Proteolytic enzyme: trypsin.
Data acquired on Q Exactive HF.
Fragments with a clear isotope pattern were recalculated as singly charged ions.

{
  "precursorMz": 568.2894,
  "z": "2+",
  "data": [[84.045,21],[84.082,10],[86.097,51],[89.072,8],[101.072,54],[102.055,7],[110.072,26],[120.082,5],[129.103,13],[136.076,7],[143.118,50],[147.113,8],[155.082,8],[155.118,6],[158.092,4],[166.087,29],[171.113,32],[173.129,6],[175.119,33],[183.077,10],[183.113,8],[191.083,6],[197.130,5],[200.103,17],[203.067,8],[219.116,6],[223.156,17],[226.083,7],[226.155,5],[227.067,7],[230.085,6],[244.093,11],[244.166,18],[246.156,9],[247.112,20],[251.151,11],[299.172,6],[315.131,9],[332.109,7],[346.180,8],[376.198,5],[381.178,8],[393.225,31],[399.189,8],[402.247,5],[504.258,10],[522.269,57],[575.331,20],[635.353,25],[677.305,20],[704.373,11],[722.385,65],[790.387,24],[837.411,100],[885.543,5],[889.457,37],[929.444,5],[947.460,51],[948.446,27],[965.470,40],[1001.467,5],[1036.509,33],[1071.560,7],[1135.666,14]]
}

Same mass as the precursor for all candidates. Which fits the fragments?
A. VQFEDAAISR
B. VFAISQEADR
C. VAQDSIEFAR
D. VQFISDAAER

Option: C; peptide: VAQDSIEFAR.

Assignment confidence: confident
Fragment annotation: immonium E-H2O at 84.045, immonium L/I at 86.097, immonium Q at 101.072, immonium E at 102.055, immonium F at 120.082, a2+ at 143.118, y1-NH3+ at 158.092, b2+ at 171.113, y1+ at 175.119, int AQ at 200.103, int DS at 203.067, int QD at 244.093, y2+ at 246.156, b3+ at 299.172, int AQD at 315.131, y3-NH3+ at 376.198, y3+ at 393.225, y4-H2O+ at 504.258, y4+ at 522.269, y5+ at 635.353, y6-H2O+ at 704.373, y6+ at 722.385, y7+ at 837.411, y8-H2O+ at 947.460, y8-NH3+ at 948.446, y8+ at 965.470, y9+ at 1036.509